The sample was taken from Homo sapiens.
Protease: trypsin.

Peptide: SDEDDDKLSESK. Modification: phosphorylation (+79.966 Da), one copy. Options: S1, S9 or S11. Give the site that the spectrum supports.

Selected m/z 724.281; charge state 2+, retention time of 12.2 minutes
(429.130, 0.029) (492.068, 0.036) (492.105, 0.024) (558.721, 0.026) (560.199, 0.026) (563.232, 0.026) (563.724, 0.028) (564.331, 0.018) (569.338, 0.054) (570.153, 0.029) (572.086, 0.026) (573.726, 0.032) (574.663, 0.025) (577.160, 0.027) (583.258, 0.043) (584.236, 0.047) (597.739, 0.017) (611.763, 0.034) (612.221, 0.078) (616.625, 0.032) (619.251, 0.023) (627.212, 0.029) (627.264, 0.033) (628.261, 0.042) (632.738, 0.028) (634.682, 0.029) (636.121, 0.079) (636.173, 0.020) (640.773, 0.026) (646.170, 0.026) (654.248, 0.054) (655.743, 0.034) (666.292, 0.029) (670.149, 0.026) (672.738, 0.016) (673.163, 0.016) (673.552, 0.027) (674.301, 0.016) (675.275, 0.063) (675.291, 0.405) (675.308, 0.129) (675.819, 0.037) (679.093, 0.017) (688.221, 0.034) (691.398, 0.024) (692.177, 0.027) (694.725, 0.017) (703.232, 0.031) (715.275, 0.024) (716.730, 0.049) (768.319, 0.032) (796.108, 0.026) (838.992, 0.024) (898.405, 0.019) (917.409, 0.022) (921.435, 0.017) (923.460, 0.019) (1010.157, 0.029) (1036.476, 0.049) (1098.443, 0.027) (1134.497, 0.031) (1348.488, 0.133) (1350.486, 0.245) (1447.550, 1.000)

A modification at S1 accounts for y10++ at 583.258, y11++ at 640.773 and y9 at 1036.476, whereas one at S9 does not. The evidence from y10++ at 583.258, y11++ at 640.773 and y9 at 1036.476 fits S1 and not S11. Answer: S1 (S[Phospho]DEDDDKLSESK).

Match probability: 99%
Fragment assignments:
675.29 prec-H3PO4++
1036.48 y9
583.26 y10++
429.13 b4-H3PO4
558.72 b10-H3PO4++
640.77 y11++
691.40 y6
715.28 prec-H2O++
921.44 y8